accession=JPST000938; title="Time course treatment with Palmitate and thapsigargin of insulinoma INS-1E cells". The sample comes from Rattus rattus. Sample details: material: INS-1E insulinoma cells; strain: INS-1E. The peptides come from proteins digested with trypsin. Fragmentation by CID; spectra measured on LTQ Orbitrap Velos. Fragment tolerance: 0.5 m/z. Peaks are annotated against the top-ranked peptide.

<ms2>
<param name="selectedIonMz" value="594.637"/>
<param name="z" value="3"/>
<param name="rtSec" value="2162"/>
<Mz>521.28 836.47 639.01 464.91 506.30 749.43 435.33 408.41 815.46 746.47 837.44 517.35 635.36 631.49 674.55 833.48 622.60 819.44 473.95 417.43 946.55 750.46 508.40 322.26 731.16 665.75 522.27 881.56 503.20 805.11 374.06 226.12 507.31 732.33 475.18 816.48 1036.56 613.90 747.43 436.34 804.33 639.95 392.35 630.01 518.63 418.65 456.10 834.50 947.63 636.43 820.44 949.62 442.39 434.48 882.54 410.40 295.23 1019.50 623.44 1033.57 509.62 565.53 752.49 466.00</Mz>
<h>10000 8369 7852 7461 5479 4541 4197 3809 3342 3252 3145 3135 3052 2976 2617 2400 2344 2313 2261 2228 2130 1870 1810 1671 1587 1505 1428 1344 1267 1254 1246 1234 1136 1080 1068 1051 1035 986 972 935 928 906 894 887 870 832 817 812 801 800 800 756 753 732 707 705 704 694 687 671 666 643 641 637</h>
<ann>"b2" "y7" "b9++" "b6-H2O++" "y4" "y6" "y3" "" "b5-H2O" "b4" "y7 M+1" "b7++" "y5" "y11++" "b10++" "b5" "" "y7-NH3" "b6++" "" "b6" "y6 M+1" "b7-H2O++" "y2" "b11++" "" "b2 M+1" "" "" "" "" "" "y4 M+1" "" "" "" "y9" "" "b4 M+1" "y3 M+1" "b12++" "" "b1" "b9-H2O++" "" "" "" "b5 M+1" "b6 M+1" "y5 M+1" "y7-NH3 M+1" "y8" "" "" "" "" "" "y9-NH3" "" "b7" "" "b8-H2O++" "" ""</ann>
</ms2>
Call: (itraq8)-SEPQSLSNEALM(ox)R (firm, 99%)
PTMs: an iTRAQ 8-plex tag on the N-terminus and oxidation on M12 | Bond coverage: 11 of 12 | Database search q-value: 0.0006 | Observed mass: 1780.889 Da | Order taken from the database: P3-Q4